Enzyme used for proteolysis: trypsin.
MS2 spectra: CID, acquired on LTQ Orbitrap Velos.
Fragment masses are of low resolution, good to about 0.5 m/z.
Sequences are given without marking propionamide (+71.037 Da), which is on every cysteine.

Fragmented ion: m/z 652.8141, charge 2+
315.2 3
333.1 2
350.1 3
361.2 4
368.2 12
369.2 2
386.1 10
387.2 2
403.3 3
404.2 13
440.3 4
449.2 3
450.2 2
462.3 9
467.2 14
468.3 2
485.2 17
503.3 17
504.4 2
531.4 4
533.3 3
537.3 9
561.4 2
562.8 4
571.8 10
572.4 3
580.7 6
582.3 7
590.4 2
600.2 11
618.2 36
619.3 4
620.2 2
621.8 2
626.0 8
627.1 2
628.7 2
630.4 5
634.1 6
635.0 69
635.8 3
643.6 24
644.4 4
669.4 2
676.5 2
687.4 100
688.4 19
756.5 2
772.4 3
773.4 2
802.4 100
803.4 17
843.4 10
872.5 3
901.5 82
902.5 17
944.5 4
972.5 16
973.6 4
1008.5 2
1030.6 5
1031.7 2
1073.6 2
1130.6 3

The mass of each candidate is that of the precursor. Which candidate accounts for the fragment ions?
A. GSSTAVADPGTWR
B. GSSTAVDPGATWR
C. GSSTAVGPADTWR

B - GSSTAVDPGATWR. Totals of matched b and y ions: 14 for A, 19 for B and 14 for C.

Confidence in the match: 99%
Ions assigned:
* 361.2 = y2 +WR
* 462.3 = y3 +T
* 533.3 = y4 +A
* 687.4 = y6 +PG
* 802.4 = y7 +D
* 901.5 = y8 +V
* 972.5 = y9 +A
* 1073.6 = y10 +T
* 537.3 = y10^2
* 404.2 = b5
* 503.3 = b6 +V
* 618.2 = b7 +D
* 772.4 = b9 +PG
* 843.4 = b10 +A
* 944.5 = b11 +T
* 1130.6 = b12 +W
* 571.8 = y11-H2O^2
* 315.2 = b4-H2O
* 386.1 = b5-H2O
* 485.2 = b6-H2O
* 600.2 = b7-H2O
* 643.6 = prec-H2O^2
* 387.2 = b5-H2O 13C
* 504.4 = b6 13C
* 619.3 = b7 13C
* 688.4 = y6 13C
* 803.4 = y7 13C
* 902.5 = y8 13C
* 973.6 = y9 13C